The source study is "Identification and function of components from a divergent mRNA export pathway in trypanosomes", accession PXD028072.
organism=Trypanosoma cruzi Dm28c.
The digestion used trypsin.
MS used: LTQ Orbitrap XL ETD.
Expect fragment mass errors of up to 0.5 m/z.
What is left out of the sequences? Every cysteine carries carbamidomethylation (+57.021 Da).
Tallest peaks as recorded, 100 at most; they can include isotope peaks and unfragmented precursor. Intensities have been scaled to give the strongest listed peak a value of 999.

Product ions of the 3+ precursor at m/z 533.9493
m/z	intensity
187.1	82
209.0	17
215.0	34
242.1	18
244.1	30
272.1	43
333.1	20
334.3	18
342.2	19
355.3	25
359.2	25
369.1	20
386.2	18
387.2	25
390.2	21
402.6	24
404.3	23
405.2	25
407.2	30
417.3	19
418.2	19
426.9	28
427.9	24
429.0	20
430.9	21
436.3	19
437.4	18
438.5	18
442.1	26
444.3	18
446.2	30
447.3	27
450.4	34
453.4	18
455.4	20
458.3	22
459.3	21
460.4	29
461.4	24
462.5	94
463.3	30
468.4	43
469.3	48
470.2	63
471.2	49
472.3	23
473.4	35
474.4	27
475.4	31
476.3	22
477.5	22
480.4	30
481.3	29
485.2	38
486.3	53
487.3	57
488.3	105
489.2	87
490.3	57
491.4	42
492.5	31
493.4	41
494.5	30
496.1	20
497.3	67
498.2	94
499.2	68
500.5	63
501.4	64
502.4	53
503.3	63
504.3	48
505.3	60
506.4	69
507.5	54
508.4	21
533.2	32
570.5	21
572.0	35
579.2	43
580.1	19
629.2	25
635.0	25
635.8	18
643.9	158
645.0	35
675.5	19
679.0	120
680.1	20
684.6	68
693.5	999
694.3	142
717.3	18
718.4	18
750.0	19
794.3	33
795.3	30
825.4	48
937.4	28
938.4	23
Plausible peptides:
- TIVEEEKGGQREPK | very high
Formula: C67H114N20O25; Theoretical neutral mass: 1598.8264 Da; Explained intensity: 32%; Bond coverage: 3 of 13; Protein match: Uncharacterized protein (TCDM_08956, V5BFM4); Location: 90-103; Taxon: Trypanosoma cruzi; Order taken from the database: T1-I2, E4-E12, P13-K14
Identified fragments: y2 244.1 | y11^2+ 643.9 | y12^2+ 693.5 | y12^3+ 462.5 | b2 215.0 | b12^2+ 679.0 | a2 or y3^2+ 187.1